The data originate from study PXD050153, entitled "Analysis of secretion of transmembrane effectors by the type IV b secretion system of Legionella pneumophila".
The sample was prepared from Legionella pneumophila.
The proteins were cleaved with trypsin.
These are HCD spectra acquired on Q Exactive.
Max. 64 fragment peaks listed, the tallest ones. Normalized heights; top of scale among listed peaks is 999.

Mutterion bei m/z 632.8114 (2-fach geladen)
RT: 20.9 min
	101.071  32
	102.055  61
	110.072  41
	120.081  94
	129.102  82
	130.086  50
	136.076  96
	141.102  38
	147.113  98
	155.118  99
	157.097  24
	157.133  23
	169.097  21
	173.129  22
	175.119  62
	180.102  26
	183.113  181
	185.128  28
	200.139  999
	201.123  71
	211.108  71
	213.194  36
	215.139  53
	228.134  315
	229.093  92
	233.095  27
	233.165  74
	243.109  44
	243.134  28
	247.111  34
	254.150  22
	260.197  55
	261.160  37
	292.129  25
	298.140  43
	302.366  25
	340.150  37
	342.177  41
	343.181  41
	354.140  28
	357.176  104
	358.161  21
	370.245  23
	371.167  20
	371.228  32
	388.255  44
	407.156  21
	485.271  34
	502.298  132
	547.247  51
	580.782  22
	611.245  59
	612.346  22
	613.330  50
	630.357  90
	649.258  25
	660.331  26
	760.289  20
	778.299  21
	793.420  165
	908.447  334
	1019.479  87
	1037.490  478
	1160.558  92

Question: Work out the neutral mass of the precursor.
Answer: It comes to 1263.608 Da, via (m/z − 1.00728) × 2.

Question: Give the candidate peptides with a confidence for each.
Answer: {"NLEDYQNQLK": 0.99}

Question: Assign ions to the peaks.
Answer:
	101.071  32 immonium Q
	102.055  61 immonium E
	110.072  41 unassigned
	120.081  94 unassigned
	129.102  82 y1-H2O+
	130.086  50 y1-NH3+
	136.076  96 immonium Y
	141.102  38 unassigned
	147.113  98 y1+
	155.118  99 unassigned
	157.097  24 unassigned
	157.133  23 unassigned
	169.097  21 unassigned
	173.129  22 unassigned
	175.119  62 unassigned
	180.102  26 unassigned
	183.113  181 unassigned
	185.128  28 unassigned
	200.139  999 a2+
	201.123  71 unassigned
	211.108  71 b2-NH3+
	213.194  36 unassigned
	215.139  53 internal-LE-CO
	228.134  315 b2+
	229.093  92 unassigned
	233.095  27 unassigned
	233.165  74 unassigned
	243.109  44 internal-QN
	243.134  28 internal-LE
	247.111  34 unassigned
	254.150  22 unassigned
	260.197  55 y2+
	261.160  37 unassigned
	292.129  25 internal-YQ
	298.140  43 unassigned
	302.366  25 unassigned
	340.150  37 b3-NH3+
	342.177  41 unassigned
	343.181  41 unassigned
	354.140  28 unassigned
	357.176  104 b3+
	358.161  21 internal-LED
	370.245  23 y3-H2O+
	371.167  20 internal-QNQ
	371.228  32 y3-NH3+
	388.255  44 y3+
	407.156  21 internal-DYQ
	485.271  34 y4-NH3+
	502.298  132 y4+
	547.247  51 unassigned
	580.782  22 unassigned
	611.245  59 unassigned
	612.346  22 unassigned
	613.330  50 y5-NH3+
	630.357  90 y5+
	649.258  25 unassigned
	660.331  26 unassigned
	760.289  20 unassigned
	778.299  21 unassigned
	793.420  165 y6+
	908.447  334 y7+
	1019.479  87 y8-H2O+
	1037.490  478 y8+
	1160.558  92 unassigned